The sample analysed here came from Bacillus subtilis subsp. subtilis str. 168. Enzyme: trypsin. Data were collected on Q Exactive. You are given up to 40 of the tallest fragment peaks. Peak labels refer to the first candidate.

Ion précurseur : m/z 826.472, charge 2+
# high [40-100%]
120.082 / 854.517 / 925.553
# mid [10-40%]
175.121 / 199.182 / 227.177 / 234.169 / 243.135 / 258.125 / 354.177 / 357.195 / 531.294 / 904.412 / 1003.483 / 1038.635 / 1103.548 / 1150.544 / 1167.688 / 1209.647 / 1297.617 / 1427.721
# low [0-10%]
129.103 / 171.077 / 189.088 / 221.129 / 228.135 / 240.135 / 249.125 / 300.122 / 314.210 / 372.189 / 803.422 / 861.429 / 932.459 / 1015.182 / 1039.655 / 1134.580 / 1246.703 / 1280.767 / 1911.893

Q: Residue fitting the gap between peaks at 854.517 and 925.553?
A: Taking the difference yields 71.036, in agreement with alanine (A), residue mass 71.037.

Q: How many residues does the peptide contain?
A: Length: 16 residues.

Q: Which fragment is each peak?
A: 175.121 y1 +R, 531.294 y5, 854.517 y8 +PLI, 925.553 y9 +A, 1038.635 y10 +L, 1167.688 y11 +E, 1280.767 y12 +I, 228.135 b2 +LN, 372.189 b4 +GS, 354.177 b4-H2O

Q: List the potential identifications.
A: LNGSIELAPLIGLADR
Estimated probability: 0.99

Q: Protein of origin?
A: ATP phosphoribosyltransferase (hisG, O34520), residues 138 to 153.

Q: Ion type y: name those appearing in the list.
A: y1, y5, y8, y9, y10, y11 and y12.

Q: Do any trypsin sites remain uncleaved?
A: None present.